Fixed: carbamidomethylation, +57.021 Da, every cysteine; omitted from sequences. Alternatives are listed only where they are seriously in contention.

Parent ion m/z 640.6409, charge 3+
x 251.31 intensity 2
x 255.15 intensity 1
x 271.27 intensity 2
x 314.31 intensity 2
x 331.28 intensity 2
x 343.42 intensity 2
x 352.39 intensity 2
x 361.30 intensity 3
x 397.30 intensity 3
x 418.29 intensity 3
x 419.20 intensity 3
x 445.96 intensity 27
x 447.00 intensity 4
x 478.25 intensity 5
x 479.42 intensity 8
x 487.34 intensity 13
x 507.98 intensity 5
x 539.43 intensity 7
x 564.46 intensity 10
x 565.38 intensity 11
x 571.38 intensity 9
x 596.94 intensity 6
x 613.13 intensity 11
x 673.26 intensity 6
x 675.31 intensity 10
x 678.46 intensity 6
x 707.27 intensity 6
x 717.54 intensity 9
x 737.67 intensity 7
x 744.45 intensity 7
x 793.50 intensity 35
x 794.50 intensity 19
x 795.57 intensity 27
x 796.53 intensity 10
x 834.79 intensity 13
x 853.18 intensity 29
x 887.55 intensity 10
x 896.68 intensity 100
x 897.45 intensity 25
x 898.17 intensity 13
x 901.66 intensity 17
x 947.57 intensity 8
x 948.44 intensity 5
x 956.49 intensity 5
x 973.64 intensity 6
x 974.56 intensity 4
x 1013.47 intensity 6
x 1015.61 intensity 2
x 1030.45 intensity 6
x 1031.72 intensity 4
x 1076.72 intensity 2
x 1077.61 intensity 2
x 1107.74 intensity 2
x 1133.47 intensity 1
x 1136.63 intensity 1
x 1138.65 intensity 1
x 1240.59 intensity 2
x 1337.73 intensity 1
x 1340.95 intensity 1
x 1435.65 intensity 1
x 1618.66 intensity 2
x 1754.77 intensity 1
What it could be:
#1 KSDRPPYEGPPMFGGER, 0.99
Mods: none; Formula: C84H126N24O26S; Mass error: +0.7 ppm; Share of listed intensity explained: 65%; Bond coverage: 12 of 16; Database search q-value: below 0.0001; Protein: YLP motif-containing protein 1 (Ylpm1, Q9R0I7); Residues: 1009-1025; Protein's organism: Mus musculus; Order taken from the database: P5-Y7, G15-R17
Peak labels: 331.28: b3; 343.42: y3-H2O; 361.30: y3; 397.30: y7++; 418.29: y4; 445.96: y8++; 478.25: b8-H2O++; 487.34: b4 or b8++; 564.46: b10++; 565.38: y5; 613.13: b11++; 717.54: y13++; 793.50: y7; 794.50: y7 isotope; 795.57: y14++; 853.18: y15++; 887.55: y16-H2O++; 896.68: y16++; 947.57: y9; 948.44: y9 isotope; 956.49: b8-NH3; 973.64: b8; 974.56: b8 isotope; 1013.47: b9-NH3; 1030.45: b9; 1076.72: y10

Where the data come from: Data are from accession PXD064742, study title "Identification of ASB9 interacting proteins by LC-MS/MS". The biological source of the sample is Mus musculus. Recorded for this sample: material: testis lysate; treatment: immunoprecipitation with anti-ASB9 antibody; extract: ASB9 immunoprecipitate, in-gel digest. Peptides were generated by digestion with trypsin. Acquisition instrument: LTQ Orbitrap Velos. Expect fragment mass errors of up to 0.5 m/z.